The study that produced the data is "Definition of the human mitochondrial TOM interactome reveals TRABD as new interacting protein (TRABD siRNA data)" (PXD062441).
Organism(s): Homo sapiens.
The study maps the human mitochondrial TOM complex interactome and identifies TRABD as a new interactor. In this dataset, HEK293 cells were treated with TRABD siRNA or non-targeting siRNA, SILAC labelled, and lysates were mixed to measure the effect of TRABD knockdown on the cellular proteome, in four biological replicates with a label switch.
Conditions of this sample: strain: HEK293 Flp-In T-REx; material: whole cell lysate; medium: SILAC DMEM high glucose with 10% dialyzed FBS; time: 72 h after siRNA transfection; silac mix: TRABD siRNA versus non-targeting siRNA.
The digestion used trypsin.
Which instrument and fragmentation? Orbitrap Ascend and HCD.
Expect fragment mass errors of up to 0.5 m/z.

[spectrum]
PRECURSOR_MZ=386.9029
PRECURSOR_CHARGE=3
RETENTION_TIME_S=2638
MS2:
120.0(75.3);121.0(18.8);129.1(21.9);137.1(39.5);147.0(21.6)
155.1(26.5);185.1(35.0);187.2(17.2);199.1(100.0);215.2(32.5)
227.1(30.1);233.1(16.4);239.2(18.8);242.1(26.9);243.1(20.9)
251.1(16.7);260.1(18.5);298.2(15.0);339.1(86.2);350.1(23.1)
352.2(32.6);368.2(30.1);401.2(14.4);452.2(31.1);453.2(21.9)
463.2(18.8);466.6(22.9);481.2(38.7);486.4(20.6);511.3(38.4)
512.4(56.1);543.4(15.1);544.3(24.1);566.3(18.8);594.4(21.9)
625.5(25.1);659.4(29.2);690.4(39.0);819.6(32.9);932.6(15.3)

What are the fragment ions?
y1-H2O (137.1); y1 (155.1); a2 (199.1); b2 (227.1); y2 (242.1); y3 (339.1); y7-H2O^2 (401.2); y4 (452.2); y8^2 (466.6); y6 (690.4); y8 (932.6)

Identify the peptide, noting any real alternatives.
LLLETHLPSK(+8.01)
Certainty: 99%